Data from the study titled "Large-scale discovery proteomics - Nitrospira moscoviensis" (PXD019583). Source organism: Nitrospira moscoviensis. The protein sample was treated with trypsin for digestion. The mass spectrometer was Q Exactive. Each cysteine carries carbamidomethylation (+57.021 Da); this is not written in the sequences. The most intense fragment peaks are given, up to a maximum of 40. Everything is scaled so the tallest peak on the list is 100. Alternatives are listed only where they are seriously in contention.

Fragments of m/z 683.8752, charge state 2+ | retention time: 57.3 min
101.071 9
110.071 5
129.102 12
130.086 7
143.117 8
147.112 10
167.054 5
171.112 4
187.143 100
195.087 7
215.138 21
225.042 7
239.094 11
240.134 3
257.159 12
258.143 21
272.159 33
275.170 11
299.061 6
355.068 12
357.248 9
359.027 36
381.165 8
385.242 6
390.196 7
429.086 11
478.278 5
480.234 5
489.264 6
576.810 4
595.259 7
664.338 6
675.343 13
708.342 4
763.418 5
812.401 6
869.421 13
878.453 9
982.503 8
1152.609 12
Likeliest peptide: TIGLIGHWVDQK, 99%
Mods: none
Chemical formula: C63H99N17O17
Monoisotopic mass: 1365.7405 Da
Intensity explained: 74%
Organism: Nitrospira moscoviensis
Precursor neutral mass: 1365.736 Da
Peak annotations: 187.143 a2; 272.159 b3; 258.143 y2-NH3; 215.138 b2; 869.421 y7; 675.343 y5; 1152.609 y10; 257.159 y2-H2O; 129.102 y1-H2O; 275.170 y2; 147.112 y1; 357.248 a4; 101.071 immonium Q; 381.165 int. GHW; 143.117 int. IG-CO; 982.503 y8; 390.196 y3; 195.087 int. GH; 130.086 y1-NH3; 489.264 y4; 385.242 b4; 812.401 y6; 110.071 immonium H; 480.234 int. GHWV; 171.112 int. IG; 576.810 y10²⁺